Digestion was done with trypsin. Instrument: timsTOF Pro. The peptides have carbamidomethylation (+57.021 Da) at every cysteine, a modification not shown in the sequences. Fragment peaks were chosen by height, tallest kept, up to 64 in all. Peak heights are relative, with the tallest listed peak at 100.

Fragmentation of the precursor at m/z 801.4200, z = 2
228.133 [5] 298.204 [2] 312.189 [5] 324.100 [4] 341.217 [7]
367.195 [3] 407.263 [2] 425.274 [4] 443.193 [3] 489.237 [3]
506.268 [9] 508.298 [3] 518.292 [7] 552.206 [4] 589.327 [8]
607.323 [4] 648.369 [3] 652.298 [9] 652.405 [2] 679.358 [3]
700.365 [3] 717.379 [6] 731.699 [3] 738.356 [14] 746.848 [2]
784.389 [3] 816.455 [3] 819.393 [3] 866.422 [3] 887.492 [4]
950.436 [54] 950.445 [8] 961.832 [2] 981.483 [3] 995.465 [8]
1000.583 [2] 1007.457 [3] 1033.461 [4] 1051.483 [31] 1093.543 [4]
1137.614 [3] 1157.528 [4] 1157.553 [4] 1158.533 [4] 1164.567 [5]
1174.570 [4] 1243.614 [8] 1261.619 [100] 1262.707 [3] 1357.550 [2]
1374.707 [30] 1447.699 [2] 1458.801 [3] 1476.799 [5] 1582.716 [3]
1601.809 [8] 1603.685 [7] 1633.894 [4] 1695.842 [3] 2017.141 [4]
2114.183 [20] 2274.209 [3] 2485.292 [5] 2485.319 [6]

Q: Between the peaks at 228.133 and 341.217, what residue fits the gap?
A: gap=113.084; residue=leucine or isoleucine (L/I); residue mass=113.084

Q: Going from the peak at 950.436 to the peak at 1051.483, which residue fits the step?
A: The spacing of 101.047 matches threonine (T), whose residue mass is 101.048.

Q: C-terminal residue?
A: Arginine, written R.

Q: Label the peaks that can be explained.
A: 1261.62 [y11], 950.44 [y8], 1051.48 [y9], 1374.71 [y12], 738.36 [y6], 506.27 [y4], 1243.61 [y11-H2O], 341.22 [b3], 1164.57 [y10], 312.19 [internal-PIT], 228.13 [b2], 607.32 [y5], 425.27 [internal-LPIT], 652.41 [b6]

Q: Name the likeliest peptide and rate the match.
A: VQLPITPDMTPSFR - 99%